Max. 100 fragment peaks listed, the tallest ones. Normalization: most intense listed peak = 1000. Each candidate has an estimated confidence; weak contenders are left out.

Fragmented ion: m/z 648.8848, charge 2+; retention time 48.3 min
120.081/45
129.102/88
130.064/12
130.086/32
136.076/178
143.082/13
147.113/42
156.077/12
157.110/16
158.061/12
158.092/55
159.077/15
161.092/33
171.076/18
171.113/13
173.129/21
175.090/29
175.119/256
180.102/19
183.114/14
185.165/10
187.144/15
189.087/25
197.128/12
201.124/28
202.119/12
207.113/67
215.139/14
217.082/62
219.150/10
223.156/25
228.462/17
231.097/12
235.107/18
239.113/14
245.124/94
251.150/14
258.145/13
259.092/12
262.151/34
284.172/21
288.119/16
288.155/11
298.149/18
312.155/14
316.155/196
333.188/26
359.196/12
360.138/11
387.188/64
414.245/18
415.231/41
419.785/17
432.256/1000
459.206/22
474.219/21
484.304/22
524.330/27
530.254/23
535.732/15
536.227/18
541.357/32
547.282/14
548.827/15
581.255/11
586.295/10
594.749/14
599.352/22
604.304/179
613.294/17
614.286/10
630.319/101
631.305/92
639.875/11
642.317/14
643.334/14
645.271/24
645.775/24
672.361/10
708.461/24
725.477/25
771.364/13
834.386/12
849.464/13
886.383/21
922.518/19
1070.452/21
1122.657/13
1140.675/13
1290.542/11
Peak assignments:
mz,ion
157.11,y1-H2O
158.09,y1-NH3
173.13,a2
175.12,y1
183.11,b2-H2O
201.12,b2
312.16,b3-H2O
419.79,y7^2
459.21,b4
484.30,y8^2
524.33,y4-NH3
541.36,y4
548.83,y9^2
599.35,y10^2
639.88,precursor-H2O^2
643.33,b6
725.48,y6
1122.66,b10
Peptide call: VTEEIAIPLRR (99%)
Chemical formula: C57H101N17O17
Mass error: -0.8 ppm
Cleavages seen: 8 of 10
Protein: ATPase family AAA domain-containing protein 5 (ATAD5, Q96QE3)
Position in protein: 720-730
Protein's organism: Homo sapiens

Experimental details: The sample was prepared from Homo sapiens. Nuclear extracts (5 mg) immunoprecipitated with mNeonGreen-Trap magnetic agarose beads, on-bead trypsin/LysC digestion, C18 StageTip desalting; label-free nanoLC-MS/MS on Orbitrap Exploris 480. Sample conditions: strain: HEK-293T; material: nuclear extract; extract: mNeonGreen-Trap immunoprecipitation. The peptides come from proteins digested with trypsin. The mass spectrometer used was Orbitrap Exploris 480, with HCD as the fragmentation method.